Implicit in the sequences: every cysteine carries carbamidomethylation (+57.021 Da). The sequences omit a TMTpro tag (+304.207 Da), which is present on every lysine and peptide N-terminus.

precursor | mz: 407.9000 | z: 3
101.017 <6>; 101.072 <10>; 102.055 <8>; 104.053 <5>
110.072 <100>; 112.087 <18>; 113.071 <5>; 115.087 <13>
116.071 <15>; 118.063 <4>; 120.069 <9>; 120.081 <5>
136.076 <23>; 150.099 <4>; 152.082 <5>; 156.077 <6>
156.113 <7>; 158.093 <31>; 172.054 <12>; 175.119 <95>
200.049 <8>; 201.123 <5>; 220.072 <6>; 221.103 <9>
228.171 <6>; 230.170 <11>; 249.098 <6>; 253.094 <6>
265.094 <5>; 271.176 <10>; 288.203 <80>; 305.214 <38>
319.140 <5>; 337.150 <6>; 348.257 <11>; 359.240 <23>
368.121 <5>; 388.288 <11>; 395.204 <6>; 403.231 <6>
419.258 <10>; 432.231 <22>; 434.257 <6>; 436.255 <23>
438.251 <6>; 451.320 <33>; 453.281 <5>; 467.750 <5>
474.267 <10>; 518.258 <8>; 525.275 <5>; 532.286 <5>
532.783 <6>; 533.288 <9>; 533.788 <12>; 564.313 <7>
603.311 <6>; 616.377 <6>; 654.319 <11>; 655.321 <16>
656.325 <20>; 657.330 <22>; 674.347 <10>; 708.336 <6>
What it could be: {"SRAEDALR": "99%"}
Chemical formula: C44[13C]7H89N15[15N]2O17
Precursor mass error: -1.3 ppm
Precursor neutral mass: 1220.678 Da
Fragment assignments:
101.017 <6> "none"; 101.072 <10> "none"; 102.055 <8> "Imm-E"; 104.053 <5> "none"
110.072 <100> "none"; 112.087 <18> "Imm-R-NH3"; 113.071 <5> "none"; 115.087 <13> "none"
116.071 <15> "none"; 118.063 <4> "none"; 120.069 <9> "none"; 120.081 <5> "none"
136.076 <23> "none"; 150.099 <4> "none"; 152.082 <5> "none"; 156.077 <6> "none"
156.113 <7> "none"; 158.093 <31> "y(1)-NH3"; 172.054 <12> "none"; 175.119 <95> "y(1)"
200.049 <8> "none"; 201.123 <5> "none"; 220.072 <6> "none"; 221.103 <9> "none"
228.171 <6> "none"; 230.170 <11> "none"; 249.098 <6> "none"; 253.094 <6> "none"
265.094 <5> "none"; 271.176 <10> "y(2)-NH3"; 288.203 <80> "y(2)"; 305.214 <38> "tag ion"
319.140 <5> "none"; 337.150 <6> "none"; 348.257 <11> "none"; 359.240 <23> "y(3)"
368.121 <5> "none"; 388.288 <11> "none"; 395.204 <6> "none"; 403.231 <6> "none"
419.258 <10> "none"; 432.231 <22> "b(5) 2+"; 434.257 <6> "none"; 436.255 <23> "none"
438.251 <6> "none"; 451.320 <33> "none"; 453.281 <5> "none"; 467.750 <5> "b(6) 2+"
474.267 <10> "y(4)"; 518.258 <8> "none"; 525.275 <5> "none"; 532.286 <5> "none"
532.783 <6> "none"; 533.288 <9> "none"; 533.788 <12> "none"; 564.313 <7> "none"
603.311 <6> "y(5)"; 616.377 <6> "none"; 654.319 <11> "none"; 655.321 <16> "none"
656.325 <20> "none"; 657.330 <22> "none"; 674.347 <10> "y(6)"; 708.336 <6> "none"

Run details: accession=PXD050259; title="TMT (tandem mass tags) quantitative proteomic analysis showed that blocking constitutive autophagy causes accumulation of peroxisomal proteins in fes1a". The sample analysed here came from Arabidopsis thaliana. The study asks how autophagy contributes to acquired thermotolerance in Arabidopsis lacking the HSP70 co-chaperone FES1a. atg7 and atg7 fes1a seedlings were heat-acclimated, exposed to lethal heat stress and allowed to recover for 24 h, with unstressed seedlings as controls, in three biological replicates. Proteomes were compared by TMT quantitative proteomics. Peptides were produced with trypsin as the protease. Recorded with HCD fragmentation (instrument: Q Exactive HF).